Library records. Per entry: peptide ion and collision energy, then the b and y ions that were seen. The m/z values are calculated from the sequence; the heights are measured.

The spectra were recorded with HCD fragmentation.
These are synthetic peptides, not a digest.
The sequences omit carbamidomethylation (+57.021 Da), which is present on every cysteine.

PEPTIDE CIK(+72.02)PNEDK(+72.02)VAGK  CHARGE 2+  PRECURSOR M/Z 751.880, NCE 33
147.113 23 y_1
204.134 4 y_2
275.171 9 y_3
374.240 4 y_4
515.264 6 y_9++
574.356 7 y_5
615.322 10 y_10++
689.383 4 y_6
818.425 5 y_7
932.468 5 y_8
1029.521 100 y_9
1229.637 16 y_10

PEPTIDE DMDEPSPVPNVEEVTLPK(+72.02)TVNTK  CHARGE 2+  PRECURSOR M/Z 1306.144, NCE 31
147.113 1 y_1
247.075 5 b_2
248.160 4 y_2
362.102 8 b_3
362.203 13 y_3
461.272 8 y_4
491.144 10 b_4
562.320 10 y_5
588.197 3 b_5
675.229 7 b_6
762.436 1 y_6
772.282 3 b_7
859.488 100 y_7
870.973 14 y_15++
871.350 20 b_8
920.507 1 y_16++
968.403 1 b_9
969.033 7 y_17++
972.572 13 y_8
1012.549 1 y_18++
1061.076 19 y_19++
1073.620 15 y_9
1082.446 3 b_10
1125.597 1 y_20++
1172.688 9 y_10
1181.514 3 b_11
1301.731 5 y_11
1310.557 1 b_12
1430.774 12 y_12
1439.599 1 b_13
1529.842 2 y_13
1538.668 1 b_14
1639.716 1 b_15
1643.885 1 y_14
1740.938 32 y_15
1752.800 1 b_16
1937.059 2 y_17

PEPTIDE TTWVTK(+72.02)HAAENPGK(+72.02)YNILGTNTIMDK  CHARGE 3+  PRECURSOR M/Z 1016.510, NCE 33
147.113 55 y_1
262.140 15 y_2
393.180 38 y_3
488.250 22 b_4
506.264 19 y_4
607.312 55 y_5
822.403 23 y_7
833.415 34 b_14++
879.424 54 y_8
992.508 57 y_9
997.510 25 b_8
1197.590 22 b_10
1311.633 50 b_11
1473.737 100 y_25++
1665.823 27 b_14

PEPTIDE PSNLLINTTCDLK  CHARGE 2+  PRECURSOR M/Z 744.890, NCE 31
147.113 37 y_1
185.092 40 b_2
260.197 26 y_2
299.135 100 b_3
375.224 9 y_3
412.219 76 b_4
525.303 41 b_5
535.254 36 y_4
539.284 1 y_9++
636.302 23 y_5
638.387 16 b_6
696.364 9 y_12++
737.350 19 y_6
752.430 1 b_7
851.393 59 y_7
964.477 63 y_8
1077.561 60 y_9
1190.645 16 y_10
1304.688 20 y_11
1342.667 3 b_12
1391.720 16 y_12

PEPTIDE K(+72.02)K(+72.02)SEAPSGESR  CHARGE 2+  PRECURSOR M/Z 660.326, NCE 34
175.119 3 y_1
262.151 11 y_2
391.194 1 y_3
401.239 26 b_2
448.215 3 y_4
488.271 8 b_3
535.247 2 y_5
560.267 2 y_10++
617.314 4 b_4
632.300 42 y_6
688.351 3 b_5
703.337 24 y_7
832.380 16 y_8
919.412 100 y_9
1119.528 17 y_10

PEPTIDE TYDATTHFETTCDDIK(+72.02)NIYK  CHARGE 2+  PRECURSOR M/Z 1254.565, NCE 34
147.113 34 y_1
265.118 17 b_2
310.176 100 y_2
380.145 54 b_3
423.260 27 y_3
537.303 45 y_4
737.419 29 y_5
790.337 41 b_7
937.405 21 b_8
965.530 23 y_7
1066.448 28 b_9